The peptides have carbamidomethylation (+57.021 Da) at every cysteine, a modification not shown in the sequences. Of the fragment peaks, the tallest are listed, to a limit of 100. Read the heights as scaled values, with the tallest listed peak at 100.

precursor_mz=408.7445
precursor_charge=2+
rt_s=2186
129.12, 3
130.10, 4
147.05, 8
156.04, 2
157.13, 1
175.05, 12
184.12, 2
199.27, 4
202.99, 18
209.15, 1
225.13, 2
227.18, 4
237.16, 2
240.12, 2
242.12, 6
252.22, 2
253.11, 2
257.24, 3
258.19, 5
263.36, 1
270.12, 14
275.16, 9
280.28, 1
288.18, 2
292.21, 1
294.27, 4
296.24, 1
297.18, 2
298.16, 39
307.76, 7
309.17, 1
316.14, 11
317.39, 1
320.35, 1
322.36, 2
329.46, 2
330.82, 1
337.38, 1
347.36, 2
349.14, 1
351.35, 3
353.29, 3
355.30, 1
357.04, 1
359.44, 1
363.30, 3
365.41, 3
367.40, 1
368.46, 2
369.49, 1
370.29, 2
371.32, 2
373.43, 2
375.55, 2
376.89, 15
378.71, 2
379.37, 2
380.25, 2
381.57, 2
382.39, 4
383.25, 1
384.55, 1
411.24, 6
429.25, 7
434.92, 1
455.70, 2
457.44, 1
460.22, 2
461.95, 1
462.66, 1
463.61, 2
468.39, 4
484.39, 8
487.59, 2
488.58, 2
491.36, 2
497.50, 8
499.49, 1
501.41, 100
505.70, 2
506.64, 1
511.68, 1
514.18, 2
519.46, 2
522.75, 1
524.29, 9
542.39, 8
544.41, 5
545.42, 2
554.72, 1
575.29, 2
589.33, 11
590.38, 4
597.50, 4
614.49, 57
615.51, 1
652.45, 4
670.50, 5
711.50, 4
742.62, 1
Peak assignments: 147.05: y(1) +K; 275.16: y(2) +Q; 501.41: y(4) +LL; 614.49: y(5) +I; 202.99: b(2) +N(deam)S; 316.14: b(3) +I; 429.25: b(4) +L; 542.39: b(5) +L; 670.50: b(6) +Q; 129.12: y(1)-H2O; 130.10: y(1)-NH3; 257.24: y(2)-H2O; 258.19: y(2)-NH3; 370.29: y(3)-H2O; 484.39: y(4)-NH3; 597.50: y(5)-NH3; 298.16: b(3)-H2O; 411.24: b(4)-H2O; 524.29: b(5)-H2O; 652.45: b(6)-H2O; 175.05: a(2); 288.18: a(3); 615.51: y(5) iso1
Sequence: N(deam)SILLQK (prob. 99%)
Molecular formula: C36H65N9O12; Theoretical neutral mass: 815.4753 Da; Backbone bonds with an ion: 5 of 6; Observed mass: 815.474 Da

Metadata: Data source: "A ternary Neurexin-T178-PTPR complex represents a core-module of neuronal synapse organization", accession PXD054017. Species listed for the study: Mus musculus and Rattus norvegicus. Experimental condition: material: brain membrane fraction; treatment: affinity purification with anti-TAFA2; method: Orbitrap Elite, CID top10. Enzyme: trypsin. MS2 fragmentation method: CID. Low-resolution MS/MS; allow 0.5 m/z on fragment masses.